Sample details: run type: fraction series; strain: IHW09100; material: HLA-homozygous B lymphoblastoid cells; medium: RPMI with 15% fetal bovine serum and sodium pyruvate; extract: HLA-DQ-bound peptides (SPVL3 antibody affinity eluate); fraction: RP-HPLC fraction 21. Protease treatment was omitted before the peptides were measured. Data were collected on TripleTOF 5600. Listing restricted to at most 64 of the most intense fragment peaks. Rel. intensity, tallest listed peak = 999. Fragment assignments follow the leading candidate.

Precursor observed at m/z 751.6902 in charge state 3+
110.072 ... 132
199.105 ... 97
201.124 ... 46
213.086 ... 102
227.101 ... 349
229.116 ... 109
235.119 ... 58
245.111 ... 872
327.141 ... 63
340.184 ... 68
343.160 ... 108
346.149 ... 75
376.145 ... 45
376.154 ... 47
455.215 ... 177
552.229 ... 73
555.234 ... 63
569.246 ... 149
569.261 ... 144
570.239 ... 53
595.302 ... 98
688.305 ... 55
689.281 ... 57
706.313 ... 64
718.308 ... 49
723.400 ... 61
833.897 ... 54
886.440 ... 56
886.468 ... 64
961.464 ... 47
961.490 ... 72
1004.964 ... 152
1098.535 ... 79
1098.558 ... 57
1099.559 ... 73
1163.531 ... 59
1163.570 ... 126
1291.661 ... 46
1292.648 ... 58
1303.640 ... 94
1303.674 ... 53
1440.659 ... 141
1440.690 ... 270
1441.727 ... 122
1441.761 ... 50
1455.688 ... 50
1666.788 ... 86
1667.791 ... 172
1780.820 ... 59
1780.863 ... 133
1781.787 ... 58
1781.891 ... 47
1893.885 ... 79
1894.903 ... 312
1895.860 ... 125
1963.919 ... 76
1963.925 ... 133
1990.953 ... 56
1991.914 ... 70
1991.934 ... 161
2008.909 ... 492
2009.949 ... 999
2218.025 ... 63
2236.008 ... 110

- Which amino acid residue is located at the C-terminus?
  It is glutamate (E).

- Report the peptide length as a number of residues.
  Residue count: 19.

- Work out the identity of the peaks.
  y2 245.111; b2 229.116; b3 343.160; b5 555.234; b6 718.308; b11 1303.640; b12 1440.690; b14 1666.788; b14^2 833.897; b16 1894.903; b17 2008.909; b17^2 1004.964; y2-18 227.101; y5-18 569.261; y5-17 570.239; y16-17 1893.885; b17-18 1990.953; b17-17 1991.914; a2 201.124; int. PD 213.086; int. HP 235.119; int. PEI 340.184; int. PDY 376.154; int. PEID 455.215; imm. H 110.072; b14 M+1 1667.791

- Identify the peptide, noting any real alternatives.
  1) IDNPDYKGTWIHPEIDNPE (high)